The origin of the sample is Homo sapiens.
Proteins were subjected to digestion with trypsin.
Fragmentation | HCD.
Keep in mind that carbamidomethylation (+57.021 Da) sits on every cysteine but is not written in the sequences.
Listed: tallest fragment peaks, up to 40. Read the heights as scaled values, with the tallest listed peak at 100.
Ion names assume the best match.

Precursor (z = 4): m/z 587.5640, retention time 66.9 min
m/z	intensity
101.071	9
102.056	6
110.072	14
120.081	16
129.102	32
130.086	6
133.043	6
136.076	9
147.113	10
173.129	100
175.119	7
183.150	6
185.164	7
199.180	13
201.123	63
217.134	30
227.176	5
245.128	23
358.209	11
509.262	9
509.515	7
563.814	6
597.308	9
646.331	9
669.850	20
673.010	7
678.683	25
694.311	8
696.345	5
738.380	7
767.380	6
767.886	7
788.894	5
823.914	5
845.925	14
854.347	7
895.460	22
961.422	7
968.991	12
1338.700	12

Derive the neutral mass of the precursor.
2346.227 Da [(m/z − 1.00728) × 4].

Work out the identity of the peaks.
* 147.113 = y1 +K
* 358.209 = y3 +PN
* 563.814 = y9++
* 1338.700 = y11 +PD
* 669.850 = y11++
* 738.380 = y12++ +H
* 845.925 = y14++ +NT
* 895.460 = y15++ +V
* 597.308 = y15+++
* 968.991 = y16++ +F
* 646.331 = y16+++
* 678.683 = y17+++ +P
* 509.262 = y17++++
* 201.123 = b2 +TV
* 129.102 = y1-H2O
* 130.086 = y1-NH3
* 173.129 = a2
* 217.134 = int(PF-CO)
* 245.128 = int(PF)
* 696.345 = int(PFVNTH)
* 110.072 = imm H
* 120.081 = imm F
* 133.043 = imm C(cam)
* 509.515 = y17++++ M+1

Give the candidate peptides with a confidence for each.
TVLPFVNTHPDKLRNPCPNK, confident, 99%